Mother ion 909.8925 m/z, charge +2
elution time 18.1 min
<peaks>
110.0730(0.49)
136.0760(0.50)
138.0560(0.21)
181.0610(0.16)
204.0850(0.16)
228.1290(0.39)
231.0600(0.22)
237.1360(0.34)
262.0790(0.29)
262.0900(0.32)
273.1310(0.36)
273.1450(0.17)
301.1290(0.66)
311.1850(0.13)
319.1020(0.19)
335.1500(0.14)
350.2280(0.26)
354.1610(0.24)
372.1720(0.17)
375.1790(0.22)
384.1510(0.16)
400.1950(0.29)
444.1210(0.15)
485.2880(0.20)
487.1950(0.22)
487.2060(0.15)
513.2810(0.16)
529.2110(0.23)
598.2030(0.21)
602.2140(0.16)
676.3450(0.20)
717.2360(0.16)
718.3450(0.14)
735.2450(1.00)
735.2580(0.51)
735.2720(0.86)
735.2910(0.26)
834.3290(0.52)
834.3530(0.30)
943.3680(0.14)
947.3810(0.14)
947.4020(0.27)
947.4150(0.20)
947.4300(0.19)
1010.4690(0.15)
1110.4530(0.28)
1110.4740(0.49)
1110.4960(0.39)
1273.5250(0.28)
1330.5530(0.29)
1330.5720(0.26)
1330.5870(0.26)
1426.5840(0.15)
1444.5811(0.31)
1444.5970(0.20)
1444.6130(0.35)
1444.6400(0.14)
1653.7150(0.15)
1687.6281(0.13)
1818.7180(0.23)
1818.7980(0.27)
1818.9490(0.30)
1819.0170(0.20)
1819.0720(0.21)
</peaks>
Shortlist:
1. INM(ox)NGYYIVHYADDD (99%)
Formula: C80H111N19O28S
Calculated monoisotopic mass: 1817.7567 Da
Mass error: +7.6 ppm
Intensity explained: 31%
Backbone bonds with an ion: 8 of 14
Protein: Leucyl-cystinyl aminopeptidase (LNPEP, Q9UIQ6)
Protein positions: 694-708
Taxon: Homo sapiens
Annotation:
- 110.0730: imm. H
- 136.0760: imm. Y
- 231.0600: y2-H2O
- 400.1950: int. VHY
- 487.1950: int. HYAD
- 513.2810: int. YIVH
- 529.2110: b5-NH3
- 598.2030: y5
- 717.2360: y6-H2O
- 735.2580: y6
- 834.3290: y7
- 834.3530: b14-H2O++
- 947.4150: y8
- 1110.4740: y9
- 1273.5250: y10
- 1330.5530: y11
- 1426.5840: y12-H2O
- 1444.5970: y12

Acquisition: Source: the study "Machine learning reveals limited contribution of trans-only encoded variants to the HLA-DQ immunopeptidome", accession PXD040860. The material is from Homo sapiens. Experimental condition: run type: fraction series; strain: IHW09072; material: HLA-homozygous B lymphoblastoid cells; medium: RPMI with 15% fetal bovine serum and sodium pyruvate; extract: HLA-DQ-bound peptides (SPVL3 antibody affinity eluate); fraction: RP-HPLC fraction 22. No enzymatic digestion preceded the measurement of these peptides. The mass spectrometer was TripleTOF 5600.